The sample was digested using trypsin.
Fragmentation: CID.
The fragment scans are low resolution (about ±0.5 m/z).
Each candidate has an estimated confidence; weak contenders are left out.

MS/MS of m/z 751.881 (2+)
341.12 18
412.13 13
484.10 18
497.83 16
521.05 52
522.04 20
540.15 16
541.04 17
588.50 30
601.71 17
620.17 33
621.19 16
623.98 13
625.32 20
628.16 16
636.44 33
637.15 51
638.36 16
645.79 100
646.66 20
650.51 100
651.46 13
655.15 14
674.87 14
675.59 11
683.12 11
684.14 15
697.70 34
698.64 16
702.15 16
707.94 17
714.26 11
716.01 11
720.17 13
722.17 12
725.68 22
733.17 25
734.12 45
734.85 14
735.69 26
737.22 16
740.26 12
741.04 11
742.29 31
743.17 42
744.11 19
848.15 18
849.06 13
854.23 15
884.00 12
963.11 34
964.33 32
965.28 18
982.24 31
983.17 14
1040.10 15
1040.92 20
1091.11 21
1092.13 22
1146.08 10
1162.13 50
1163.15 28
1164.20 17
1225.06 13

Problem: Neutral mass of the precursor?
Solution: Evaluating 2 × (m/z − 1.00728) gives 1501.747 Da.

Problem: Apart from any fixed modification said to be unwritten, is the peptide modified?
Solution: None to report.

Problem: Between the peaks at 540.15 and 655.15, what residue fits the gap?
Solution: The gap is 115.00, which matches aspartate (D), residue mass 115.03.

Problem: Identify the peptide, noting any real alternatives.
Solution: VLQAQDDLVNEMK - 0.99

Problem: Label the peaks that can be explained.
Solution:
m/z 521.05: y4
m/z 620.17: y5
m/z 733.17: y6
m/z 848.15: y7
m/z 963.11: y8
m/z 1091.11: y9
m/z 1162.13: y10
m/z 645.79: y11(2+)
m/z 702.15: y12(2+)
m/z 341.12: b3
m/z 412.13: b4
m/z 540.15: b5
m/z 655.15: b6
m/z 982.24: b9
m/z 621.19: y5 M+1
m/z 983.17: b9 M+1
m/z 1163.15: y10 M+1

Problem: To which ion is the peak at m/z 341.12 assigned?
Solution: At m/z 341.12: b3, corresponding to the first 3 residues (VLQ), charge 1+.

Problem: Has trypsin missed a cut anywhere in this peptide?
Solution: None present.